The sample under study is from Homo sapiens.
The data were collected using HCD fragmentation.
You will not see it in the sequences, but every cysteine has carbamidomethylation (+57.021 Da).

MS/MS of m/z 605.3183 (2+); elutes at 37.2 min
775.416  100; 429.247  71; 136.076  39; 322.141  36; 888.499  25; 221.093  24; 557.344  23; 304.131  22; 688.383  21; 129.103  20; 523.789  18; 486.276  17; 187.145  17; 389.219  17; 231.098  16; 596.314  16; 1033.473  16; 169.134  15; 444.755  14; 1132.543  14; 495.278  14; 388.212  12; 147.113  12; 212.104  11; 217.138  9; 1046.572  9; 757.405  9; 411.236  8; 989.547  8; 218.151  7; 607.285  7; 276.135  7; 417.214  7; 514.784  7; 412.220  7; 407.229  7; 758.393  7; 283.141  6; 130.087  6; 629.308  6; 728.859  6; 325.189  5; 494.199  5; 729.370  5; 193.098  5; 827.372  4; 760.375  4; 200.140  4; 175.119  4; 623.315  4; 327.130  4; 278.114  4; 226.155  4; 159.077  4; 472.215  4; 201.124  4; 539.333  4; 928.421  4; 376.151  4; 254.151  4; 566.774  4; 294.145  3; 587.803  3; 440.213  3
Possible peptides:
  YGTISMKPNAK | 0.99
Monoisotopic mass: 1208.6223 Da
Error: -0.2 ppm
Matched intensity: 75%
Protein: Protein arginine N-methyltransferase 8 (PRMT8, Q9NR22)
Position in protein: 355-365
Organism: Homo sapiens
Residues whose order the peaks leave open: P8-N9
Fragment ions: y7 at 775.416, y4 at 429.247, Y immonium at 136.076, b3 at 322.141, y8 at 888.499, b2 at 221.093, y5 at 557.344, b3-H2O at 304.131, y6 at 688.383, y1-H2O at 129.103, y10 2+ at 523.789, y9-H2O 2+ at 486.276, prec-H2O 2+ at 596.314, y8 2+ at 444.755, y9 2+ at 495.278, y7 2+ at 388.212, y1 at 147.113, int(PN) at 212.104, y10 at 1046.572, y7-H2O at 757.405, y4-H2O at 411.236, y9 at 989.547, y2 at 218.151, b4-H2O at 417.214, y10-H2O 2+ at 514.784, y4-NH3 at 412.220, y7-NH3 at 758.393, int(PNA) at 283.141, y1-NH3 at 130.087, a2 at 193.098, y2-H2O at 200.140, int(KP) at 226.155, int(GT) at 159.077, y2-NH3 at 201.124, a3 at 294.145